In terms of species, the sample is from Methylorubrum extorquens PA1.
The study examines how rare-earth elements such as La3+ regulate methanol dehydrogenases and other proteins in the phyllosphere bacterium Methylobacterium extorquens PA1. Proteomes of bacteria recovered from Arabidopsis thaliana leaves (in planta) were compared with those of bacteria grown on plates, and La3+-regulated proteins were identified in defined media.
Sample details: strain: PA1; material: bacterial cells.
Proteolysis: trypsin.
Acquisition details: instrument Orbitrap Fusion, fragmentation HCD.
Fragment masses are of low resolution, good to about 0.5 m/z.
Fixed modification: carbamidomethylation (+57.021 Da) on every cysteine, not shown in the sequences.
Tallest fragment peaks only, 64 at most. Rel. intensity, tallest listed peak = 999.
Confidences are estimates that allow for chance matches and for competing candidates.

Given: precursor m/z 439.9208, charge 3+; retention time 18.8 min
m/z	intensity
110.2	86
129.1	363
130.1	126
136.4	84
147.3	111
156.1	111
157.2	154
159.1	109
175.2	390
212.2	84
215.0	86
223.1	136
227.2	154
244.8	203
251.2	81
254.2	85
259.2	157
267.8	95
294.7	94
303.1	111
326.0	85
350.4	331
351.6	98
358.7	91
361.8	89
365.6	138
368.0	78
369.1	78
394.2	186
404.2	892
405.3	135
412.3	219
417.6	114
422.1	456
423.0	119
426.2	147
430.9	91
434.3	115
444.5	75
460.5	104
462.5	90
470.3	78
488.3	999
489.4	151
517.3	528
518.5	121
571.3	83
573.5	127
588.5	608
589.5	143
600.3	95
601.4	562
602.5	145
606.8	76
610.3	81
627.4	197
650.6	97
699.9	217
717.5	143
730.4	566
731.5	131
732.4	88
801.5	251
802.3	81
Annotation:
175.2: y1
404.2: y3
517.3: y4
259.2: y4^2+
588.5: y5
294.7: y5^2+
717.5: y6
488.3: b4
244.8: b4^2+
601.4: b5
730.4: b6
365.6: b6^2+
801.5: b7
350.4: y6-H2O^2+
470.3: b4-H2O
434.3: p-H2O^3+
405.3: y3 13C
489.4: b4 13C
518.5: y4 13C
589.5: y5 13C
602.5: b5 13C
731.5: b6 13C
802.3: b7 13C
Proposed sequence: TRTEIEAITKR (99%)
Modified residues: none | Elemental formula: C55H100N18O19 | Theoretical neutral mass: 1316.7412 Da | Mass error: -0.5 ppm | Matched intensity: 57% | Bond coverage: 6 of 10 | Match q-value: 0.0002 | Stretches of unproven order: T1-E4, T9-K10